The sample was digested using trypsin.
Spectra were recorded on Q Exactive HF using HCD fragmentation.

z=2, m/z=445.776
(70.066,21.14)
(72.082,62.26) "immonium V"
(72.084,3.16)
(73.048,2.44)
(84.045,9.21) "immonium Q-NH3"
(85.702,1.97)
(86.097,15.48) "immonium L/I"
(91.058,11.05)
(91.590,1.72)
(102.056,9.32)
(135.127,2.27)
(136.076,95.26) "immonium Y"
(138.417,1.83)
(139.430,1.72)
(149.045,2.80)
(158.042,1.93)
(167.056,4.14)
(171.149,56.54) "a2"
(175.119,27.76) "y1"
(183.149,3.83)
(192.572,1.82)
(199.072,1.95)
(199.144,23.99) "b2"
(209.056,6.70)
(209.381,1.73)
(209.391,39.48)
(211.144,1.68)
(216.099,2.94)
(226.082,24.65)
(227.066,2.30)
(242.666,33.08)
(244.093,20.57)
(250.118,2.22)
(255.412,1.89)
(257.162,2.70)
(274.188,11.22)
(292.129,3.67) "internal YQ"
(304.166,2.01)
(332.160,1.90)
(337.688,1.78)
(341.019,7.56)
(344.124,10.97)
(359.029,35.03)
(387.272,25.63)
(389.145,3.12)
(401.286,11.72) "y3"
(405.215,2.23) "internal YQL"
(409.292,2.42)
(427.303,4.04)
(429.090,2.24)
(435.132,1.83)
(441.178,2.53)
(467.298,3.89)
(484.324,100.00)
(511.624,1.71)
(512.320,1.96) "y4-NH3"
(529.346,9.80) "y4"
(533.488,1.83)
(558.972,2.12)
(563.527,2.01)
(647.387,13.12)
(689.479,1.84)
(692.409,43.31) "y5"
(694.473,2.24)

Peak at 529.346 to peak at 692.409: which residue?
A gap of 163.063 fits tyrosine (Y), residue mass 163.063.

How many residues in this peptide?
A total of 7 residues.

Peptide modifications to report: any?
No, none.

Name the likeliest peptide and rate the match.
VVYQLLR, 0.90

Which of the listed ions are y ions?
y1, y3, y4 and y5.

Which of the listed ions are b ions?
b2.

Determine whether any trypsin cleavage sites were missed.
No site was missed.

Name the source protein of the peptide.
cysteine synthase (cysM, P72662), residues 259 to 265; the same sequence is also encoded elsewhere (other genes: 1).